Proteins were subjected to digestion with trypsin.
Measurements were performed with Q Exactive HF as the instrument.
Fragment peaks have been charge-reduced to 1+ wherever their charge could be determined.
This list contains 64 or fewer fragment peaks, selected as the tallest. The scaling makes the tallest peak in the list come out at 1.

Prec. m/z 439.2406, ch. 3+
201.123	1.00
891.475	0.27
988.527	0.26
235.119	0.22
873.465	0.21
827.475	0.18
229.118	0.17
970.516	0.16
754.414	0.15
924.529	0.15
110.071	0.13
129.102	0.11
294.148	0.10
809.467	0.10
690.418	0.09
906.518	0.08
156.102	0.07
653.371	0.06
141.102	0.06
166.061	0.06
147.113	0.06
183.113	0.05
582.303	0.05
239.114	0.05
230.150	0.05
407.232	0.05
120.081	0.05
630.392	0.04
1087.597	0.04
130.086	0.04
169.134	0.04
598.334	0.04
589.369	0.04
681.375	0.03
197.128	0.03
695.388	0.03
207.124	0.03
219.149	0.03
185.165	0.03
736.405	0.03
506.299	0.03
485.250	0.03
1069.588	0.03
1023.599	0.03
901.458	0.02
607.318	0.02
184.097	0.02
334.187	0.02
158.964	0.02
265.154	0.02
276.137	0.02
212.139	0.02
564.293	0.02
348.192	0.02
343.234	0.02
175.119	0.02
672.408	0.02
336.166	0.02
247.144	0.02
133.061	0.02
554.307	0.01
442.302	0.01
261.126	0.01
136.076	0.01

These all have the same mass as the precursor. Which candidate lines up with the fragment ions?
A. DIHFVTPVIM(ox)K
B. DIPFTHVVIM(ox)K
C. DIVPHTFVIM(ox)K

DIVPHTFVIM(ox)K, choice C. The matched b and y ions number 6 for A, 6 for B and 10 for C.

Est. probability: 99%
Identified fragments: [(147.113, "y1"), (294.148, "y2"), (407.232, "y3"), (506.299, "y4"), (653.371, "y5"), (754.414, "y6"), (891.475, "y7"), (988.527, "y8"), (1087.597, "y9"), (229.118, "b2"), (129.102, "y1-H2O"), (130.086, "y1-NH3"), (230.150, "y2-CH4SO"), (276.137, "y2-H2O"), (343.234, "y3-CH4SO"), (442.302, "y4-CH4SO"), (589.369, "y5-CH4SO"), (690.418, "y6-CH4SO"), (736.405, "y6-H2O"), (827.475, "y7-CH4SO"), (873.465, "y7-H2O"), (924.529, "y8-CH4SO"), (970.516, "y8-H2O"), (1023.599, "y9-CH4SO"), (1069.588, "y9-H2O"), (201.123, "a2"), (169.134, "internal-VP-CO"), (197.128, "internal-VP"), (207.124, "internal-PH-CO"), (219.149, "internal-FV-CO"), (235.119, "internal-PH"), (239.114, "internal-HT"), (247.144, "internal-FV"), (261.126, "internal-IM(ox)"), (334.187, "internal-VPH"), (336.166, "internal-PHT"), (348.192, "internal-TFV"), (485.250, "internal-HTFV"), (582.303, "internal-PHTFV"), (695.388, "internal-PHTFVI"), (110.071, "immonium H"), (120.081, "immonium F")]